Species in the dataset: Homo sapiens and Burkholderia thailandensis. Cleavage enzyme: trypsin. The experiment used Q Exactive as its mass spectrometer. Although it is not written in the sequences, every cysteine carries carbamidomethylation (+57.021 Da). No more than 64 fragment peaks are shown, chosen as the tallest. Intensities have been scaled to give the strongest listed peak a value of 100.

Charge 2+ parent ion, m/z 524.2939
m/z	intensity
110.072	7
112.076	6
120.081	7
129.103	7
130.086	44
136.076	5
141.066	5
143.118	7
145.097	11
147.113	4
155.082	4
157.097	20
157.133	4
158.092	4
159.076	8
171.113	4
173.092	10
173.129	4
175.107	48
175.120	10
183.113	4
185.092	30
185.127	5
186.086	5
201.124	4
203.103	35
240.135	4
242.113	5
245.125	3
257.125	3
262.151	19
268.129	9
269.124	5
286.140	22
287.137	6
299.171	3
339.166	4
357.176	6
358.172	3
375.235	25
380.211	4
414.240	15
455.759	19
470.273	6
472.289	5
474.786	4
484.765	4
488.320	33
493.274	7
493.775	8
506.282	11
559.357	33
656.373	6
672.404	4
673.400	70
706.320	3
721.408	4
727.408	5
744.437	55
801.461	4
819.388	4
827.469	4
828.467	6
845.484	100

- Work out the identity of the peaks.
  175.120 is y1 +R, 262.151 is y2 +S, 375.235 is y3 +L, 488.320 is y4 +L, 559.357 is y5 +A, 673.400 is y6 +N, 744.437 is y7 +A, 845.484 is y8 +T, 203.103 is b2 +TT, 158.092 is y1-NH3, 245.125 is y2-NH3, 656.373 is y6-NH3, 727.408 is y7-NH3, 827.469 is y8-H2O, 414.240 is y8-H2O 2+, 185.092 is b2-H2O, 286.140 is b3-H2O, 357.176 is b4-H2O, 175.107 is a2, 145.097 is TA-CO internal, 155.082 is TA-H2O internal, 157.133 is AL-CO internal, 173.092 is TA internal, 173.129 is LS-CO internal, 183.113 is LS-H2O internal, 185.127 is AL internal, 186.086 is AN internal, 201.124 is LS internal, 257.125 is ANA internal, 269.124 is TAN-H2O internal, 287.137 is TAN internal, 299.171 is NAL internal, 358.172 is TANA internal

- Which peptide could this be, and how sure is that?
  TTTANALLSR
Reliability: 99%

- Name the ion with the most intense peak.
  The ion y8 gives the peak at m/z 845.484; it corresponds to the last 8 residues (TANALLSR), charge 1+.

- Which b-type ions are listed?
  b2.